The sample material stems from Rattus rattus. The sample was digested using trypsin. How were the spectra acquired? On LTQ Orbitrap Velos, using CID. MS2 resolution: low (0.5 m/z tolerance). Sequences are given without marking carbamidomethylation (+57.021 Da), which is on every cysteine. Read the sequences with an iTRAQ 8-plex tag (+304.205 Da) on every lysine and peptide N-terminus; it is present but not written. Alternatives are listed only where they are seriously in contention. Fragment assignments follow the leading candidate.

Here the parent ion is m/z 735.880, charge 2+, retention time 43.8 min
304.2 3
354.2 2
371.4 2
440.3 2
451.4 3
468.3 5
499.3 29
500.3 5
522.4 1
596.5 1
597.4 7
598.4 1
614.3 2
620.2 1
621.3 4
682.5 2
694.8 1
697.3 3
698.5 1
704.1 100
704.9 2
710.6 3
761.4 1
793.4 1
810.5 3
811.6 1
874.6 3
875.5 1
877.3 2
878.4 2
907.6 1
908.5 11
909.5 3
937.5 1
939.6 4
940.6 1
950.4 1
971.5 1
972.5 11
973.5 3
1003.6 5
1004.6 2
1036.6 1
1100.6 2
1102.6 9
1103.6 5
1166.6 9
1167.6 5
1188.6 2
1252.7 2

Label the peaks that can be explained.
- 499.3: y(5)
- 874.6: y(8) +IM[+15.9949]D
- 1003.6: y(9) +E
- 468.3: b(1) +Y
- 710.6: b(3) +EI
- 972.5: b(5) +M[+15.9949]D
- 1100.6: b(7) +GA
- 682.5: a(3)
- 500.3: y(5) isotope
- 875.5: y(8) isotope
- 973.5: b(5) isotope
- 1004.6: y(9) isotope

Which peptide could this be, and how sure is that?
YEIM[+15.9949]DGAPVR (99%)

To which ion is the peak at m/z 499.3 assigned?
You are looking at y(5) at m/z 499.3, which corresponds to the last 5 residues (GAPVR), charge 1+.

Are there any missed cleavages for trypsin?
None were missed.

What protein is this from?
Similar to Vacuolar protein sorting 26 homolog (VPS26 protein homolog), isoform CRA_a (Vps26b, M0R4K2, Rattus norvegicus), residues 231 to 240 (not unique: other genes encoding it, 1).